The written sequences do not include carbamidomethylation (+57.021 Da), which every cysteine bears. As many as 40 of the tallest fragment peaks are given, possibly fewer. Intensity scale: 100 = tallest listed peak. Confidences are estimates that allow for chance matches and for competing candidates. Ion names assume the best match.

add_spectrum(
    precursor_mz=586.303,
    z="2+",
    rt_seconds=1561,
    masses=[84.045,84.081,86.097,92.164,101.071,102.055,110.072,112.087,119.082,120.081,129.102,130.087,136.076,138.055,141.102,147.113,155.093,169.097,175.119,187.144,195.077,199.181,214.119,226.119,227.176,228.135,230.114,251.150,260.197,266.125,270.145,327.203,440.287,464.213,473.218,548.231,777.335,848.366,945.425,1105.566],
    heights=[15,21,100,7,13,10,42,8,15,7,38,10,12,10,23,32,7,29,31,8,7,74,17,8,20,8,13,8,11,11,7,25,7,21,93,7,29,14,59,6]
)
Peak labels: y1 +R = 175.119 | y4 +EED = 548.231 | y6 +TQ = 777.335 | y8 +PA = 945.425 | y8++ = 473.218 | b2 +II = 227.176 | y8-H2O++ = 464.213 | a2 = 199.181 | internal PA-CO = 141.102 | internal PA = 169.097 | internal TQ = 230.114 | internal PAT = 270.145 | immonium E-H2O = 84.045 | immonium L/I = 86.097 | immonium Q = 101.071 | immonium E = 102.055 | immonium R-NH3 = 112.087
Interpretation: IIPATQEEDR
P(correct): 0.99
Also possible: none close
Chemical formula: C49H82N14O19 | Monoisotopic mass: 1170.5881 Da | Intensity explained: 62% | Protein: MAGUK p55 subfamily member 3 (Mpp3, O88910) | Position in protein: 214-223

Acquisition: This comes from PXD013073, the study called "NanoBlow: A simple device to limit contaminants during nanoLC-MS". Biological source: Mus musculus. Conditions of this sample: material: brain tryptic digest; dose: 100 ng peptide injected. Proteolysis: trypsin. MS instrument: Q Exactive | fragmentation: HCD.